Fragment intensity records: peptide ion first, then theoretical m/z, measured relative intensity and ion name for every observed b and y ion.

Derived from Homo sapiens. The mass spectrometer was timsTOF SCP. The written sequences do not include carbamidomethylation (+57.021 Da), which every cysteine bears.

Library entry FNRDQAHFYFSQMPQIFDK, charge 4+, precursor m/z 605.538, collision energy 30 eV
262.140	47	y2
374.205	90	y6^2+
409.208	69	y3
418.220	66	b3
435.204	100	b7^2+
439.726	49	y7^2+
508.738	70	b8^2+
522.292	68	y4
590.270	72	b9^2+
650.351	48	y5
663.804	82	b10^2+
707.320	56	b11^2+
732.342	38	b6
747.404	54	y6
771.350	63	b12^2+
836.870	78	b13^2+
869.401	35	b7
878.444	48	y7
1016.470	58	b8

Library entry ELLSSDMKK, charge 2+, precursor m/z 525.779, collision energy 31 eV
243.134	85	b2
406.248	33	y3
608.307	67	y5
695.339	55	y6
808.423	100	y7

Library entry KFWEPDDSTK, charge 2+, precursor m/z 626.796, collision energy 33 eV
335.193	71	y3
450.219	100	y4
462.250	42	b3
591.293	79	b4
662.299	75	y6
791.342	27	y7
803.372	53	b6
918.399	58	b7
977.421	93	y8
1005.431	64	b8
1106.479	31	b9
1124.490	30	y9

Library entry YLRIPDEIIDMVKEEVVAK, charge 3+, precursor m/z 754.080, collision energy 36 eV
545.329	88	y5
546.340	84	b4
614.832	23	b10^2+
674.372	24	y6
680.352	73	b11^2+
802.467	34	y7
887.462	37	b7
901.535	100	y8
922.977	71	b15^2+
972.511	82	b16^2+
1000.546	23	b8
1022.045	64	b17^2+
1032.576	9	y9
1228.657	35	b10

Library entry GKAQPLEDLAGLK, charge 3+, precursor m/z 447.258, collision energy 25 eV
241.640	7	b5^2+
260.197	51	y2
317.218	50	y3
385.219	75	b4
388.255	100	y4
420.217	15	b8^2+
478.277	88	y9^2+
482.272	70	b5
501.340	49	y5
595.356	48	b6
616.366	94	y6
745.409	76	y7
839.426	67	b8
858.493	63	y8

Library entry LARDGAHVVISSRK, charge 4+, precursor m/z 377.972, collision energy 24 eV
345.219	100	y6^2+
361.191	96	b7^2+
456.257	44	b4
460.259	62	b9^2+
463.283	59	y8^2+
477.278	17	y4
584.315	35	b6
590.362	48	y5
689.430	74	y6
721.374	60	b7

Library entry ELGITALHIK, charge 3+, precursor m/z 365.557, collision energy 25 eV
260.197	79	y2
291.192	92	y5^2+
341.716	55	y6^2+
397.256	46	y3
426.769	100	y8^2+
510.340	82	y4
581.377	64	y5
682.425	37	y6
795.509	79	y7
835.467	30	b8

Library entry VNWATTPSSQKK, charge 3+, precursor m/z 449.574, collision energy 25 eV
214.119	60	b2
337.695	78	y6^2+
388.219	62	y7^2+
471.235	29	b4
490.298	53	y4
567.301	74	y10^2+
572.283	49	b5
577.330	62	y5
624.323	100	y11^2+
674.383	78	y6
775.431	34	y7
876.479	68	y8
947.516	27	y9